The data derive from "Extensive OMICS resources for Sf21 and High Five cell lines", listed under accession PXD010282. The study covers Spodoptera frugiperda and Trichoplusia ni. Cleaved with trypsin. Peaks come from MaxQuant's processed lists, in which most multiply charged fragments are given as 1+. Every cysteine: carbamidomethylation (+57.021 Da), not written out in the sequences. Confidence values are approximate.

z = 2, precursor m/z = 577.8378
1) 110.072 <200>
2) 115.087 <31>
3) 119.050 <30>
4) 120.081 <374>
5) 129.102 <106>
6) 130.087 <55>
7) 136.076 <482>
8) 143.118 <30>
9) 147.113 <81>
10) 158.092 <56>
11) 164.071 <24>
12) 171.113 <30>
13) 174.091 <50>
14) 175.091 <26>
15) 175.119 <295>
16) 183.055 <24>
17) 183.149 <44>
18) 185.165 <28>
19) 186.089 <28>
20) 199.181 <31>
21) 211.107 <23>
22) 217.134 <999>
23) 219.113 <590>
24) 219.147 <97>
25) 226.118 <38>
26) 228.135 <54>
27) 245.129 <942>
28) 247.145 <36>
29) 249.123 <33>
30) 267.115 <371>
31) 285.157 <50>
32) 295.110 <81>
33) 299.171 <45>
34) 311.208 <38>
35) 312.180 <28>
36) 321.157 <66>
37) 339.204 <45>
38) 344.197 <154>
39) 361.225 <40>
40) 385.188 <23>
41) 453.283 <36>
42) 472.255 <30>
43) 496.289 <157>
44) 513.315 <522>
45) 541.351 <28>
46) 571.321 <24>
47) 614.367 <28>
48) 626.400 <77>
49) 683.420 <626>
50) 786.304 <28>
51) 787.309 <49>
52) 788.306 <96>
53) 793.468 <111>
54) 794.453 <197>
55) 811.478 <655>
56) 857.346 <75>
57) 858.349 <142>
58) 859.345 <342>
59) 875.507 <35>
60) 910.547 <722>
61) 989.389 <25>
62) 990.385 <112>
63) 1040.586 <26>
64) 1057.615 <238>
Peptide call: PFVQGLPAGLR
Confidence in the match: very strong
PTMs: none | Cleavages seen: 7 of 10 | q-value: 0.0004 | Measured neutral mass: 1153.661 Da
Annotation:
217.134,a2
245.129,b2
910.547,y9
811.478,y8
683.420,y7
513.315,y5
120.081,imm(F)
175.119,y1
1057.615,y10
794.453,y8-NH3
496.289,y5-NH3
344.197,b3
626.400,y6
158.092,y1-NH3
228.135,internal VQ
285.157,internal VQG
299.171,internal QGL
339.204,internal GLPA
226.118,internal PAG
247.145,internal FV
472.255,b4
143.118,internal GL-CO
171.113,internal GL
186.089,internal QG
1040.586,y10-NH3